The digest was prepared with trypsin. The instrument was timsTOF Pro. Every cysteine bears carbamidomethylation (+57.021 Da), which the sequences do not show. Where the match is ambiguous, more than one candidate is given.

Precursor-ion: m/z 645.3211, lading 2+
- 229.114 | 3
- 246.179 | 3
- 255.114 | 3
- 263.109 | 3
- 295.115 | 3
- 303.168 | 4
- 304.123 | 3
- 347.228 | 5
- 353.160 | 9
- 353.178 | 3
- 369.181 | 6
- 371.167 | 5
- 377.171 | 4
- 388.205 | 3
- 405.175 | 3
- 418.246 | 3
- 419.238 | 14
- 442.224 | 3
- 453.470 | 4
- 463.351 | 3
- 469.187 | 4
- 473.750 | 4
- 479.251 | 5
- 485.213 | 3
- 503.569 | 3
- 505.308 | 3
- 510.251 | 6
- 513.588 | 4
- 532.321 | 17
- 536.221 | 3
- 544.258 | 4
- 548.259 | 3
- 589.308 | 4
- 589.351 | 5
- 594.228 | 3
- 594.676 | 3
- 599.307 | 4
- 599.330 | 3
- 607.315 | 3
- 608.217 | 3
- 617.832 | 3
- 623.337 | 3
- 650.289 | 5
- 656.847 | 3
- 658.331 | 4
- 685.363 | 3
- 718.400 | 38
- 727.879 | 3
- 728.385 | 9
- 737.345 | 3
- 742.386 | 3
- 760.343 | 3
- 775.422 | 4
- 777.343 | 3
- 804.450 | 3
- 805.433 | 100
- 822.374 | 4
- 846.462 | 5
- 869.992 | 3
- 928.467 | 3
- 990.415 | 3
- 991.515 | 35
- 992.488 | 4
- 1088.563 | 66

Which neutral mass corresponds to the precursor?
1288.628 Da, obtained as 2 × (m/z − 1.00728).

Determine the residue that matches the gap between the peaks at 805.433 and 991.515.
gap=186.082; residue=tryptophan (W); residue mass=186.079

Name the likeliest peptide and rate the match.
NSPWSWLPFR (99%)

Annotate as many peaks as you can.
{"int SPW-H2O": 353.16, "int SPW": 371.17, "y3": 419.24, "b4": 485.21, "y4": 532.32, "y5": 718.40, "y6": 805.43, "y7": 991.52, "y8": 1088.56}